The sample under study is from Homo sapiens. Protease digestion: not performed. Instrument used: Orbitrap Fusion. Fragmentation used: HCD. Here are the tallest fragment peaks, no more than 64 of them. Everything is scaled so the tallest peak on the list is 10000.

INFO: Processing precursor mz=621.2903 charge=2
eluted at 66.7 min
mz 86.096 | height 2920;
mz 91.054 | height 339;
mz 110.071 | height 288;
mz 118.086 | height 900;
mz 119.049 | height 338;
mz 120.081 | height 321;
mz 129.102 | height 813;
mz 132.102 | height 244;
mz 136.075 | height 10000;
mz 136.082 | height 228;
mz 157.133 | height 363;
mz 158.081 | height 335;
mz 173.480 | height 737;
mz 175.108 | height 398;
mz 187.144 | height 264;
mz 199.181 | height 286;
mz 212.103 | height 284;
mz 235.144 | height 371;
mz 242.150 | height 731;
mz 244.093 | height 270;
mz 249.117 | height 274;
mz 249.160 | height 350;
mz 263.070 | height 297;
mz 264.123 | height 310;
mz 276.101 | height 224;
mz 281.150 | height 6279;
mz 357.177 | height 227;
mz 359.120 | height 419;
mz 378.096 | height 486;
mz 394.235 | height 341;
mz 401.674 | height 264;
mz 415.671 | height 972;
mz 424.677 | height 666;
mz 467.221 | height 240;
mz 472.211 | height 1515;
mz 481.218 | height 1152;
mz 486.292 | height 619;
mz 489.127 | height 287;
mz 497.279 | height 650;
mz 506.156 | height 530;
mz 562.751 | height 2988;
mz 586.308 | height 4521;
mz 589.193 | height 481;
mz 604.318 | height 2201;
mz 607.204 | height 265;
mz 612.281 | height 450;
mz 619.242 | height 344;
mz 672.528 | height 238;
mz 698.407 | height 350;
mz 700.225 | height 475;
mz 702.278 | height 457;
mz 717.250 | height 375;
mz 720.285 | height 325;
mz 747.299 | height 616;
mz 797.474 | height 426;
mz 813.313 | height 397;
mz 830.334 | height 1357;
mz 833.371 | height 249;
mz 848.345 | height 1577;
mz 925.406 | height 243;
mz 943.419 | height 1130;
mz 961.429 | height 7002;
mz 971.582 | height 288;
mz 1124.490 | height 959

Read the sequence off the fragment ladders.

The uncharged mass of the precursor at m/z 621.2903 (2+) is 1240.566 Da.

Take water plus a proton (19.018) as the start and read the y series from the C-terminus:
y1 118.086: +99.068 = V
y2 281.150: +163.064 = Y
y3 394.235: +113.085 = L/I
Going from the last y ion to the whole peptide (MH+): 847.34 = residues not identified by this step

b series read N-terminus first; origin at a proton (1.007):
b2 242.150: +241.143 = perhaps L/I + Q (order unknown)
b3 357.177: +115.027 = D
b5 619.242: +262.065 = perhaps D + M(+15.99), or M + M (order unknown)
b6 747.299: +128.057 = Q
b7 848.345: +101.046 = T
b8 961.429: +113.084 = L/I
b9 1124.490: +163.061 = Y
Delta (MH+ - H2O - last b): 99.07 = V

Sequence with mass gaps: [241.143]D[262.065]QTLYV. Leu and Ile weigh the same, so both are written L.

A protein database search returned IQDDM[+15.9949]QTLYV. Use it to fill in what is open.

241.143: IQ, 241.143 by calculation
262.065: DM[+15.9949], 262.062 by calculation
The peptide's calculated mass is 1240.565 Da.

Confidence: 99%
Peak assignments:
imm(Y): 136.08
b8: 961.43
y2: 281.15
imm(L/I): 86.10
b7: 848.35
b7-H2O: 830.33
b8-H2O: 943.42
b9: 1124.49
y1: 118.09
b2: 242.15
b6: 747.30
internal QDDM[+15.9949]: 506.16
internal DDM[+15.9949]: 378.10
parent-H2O^2: 612.28
internal QDD: 359.12
b5: 619.24
y3: 394.24
internal DM[+15.9949]: 263.07
internal QD: 244.09
b3: 357.18
internal M[+15.9949]Q: 276.10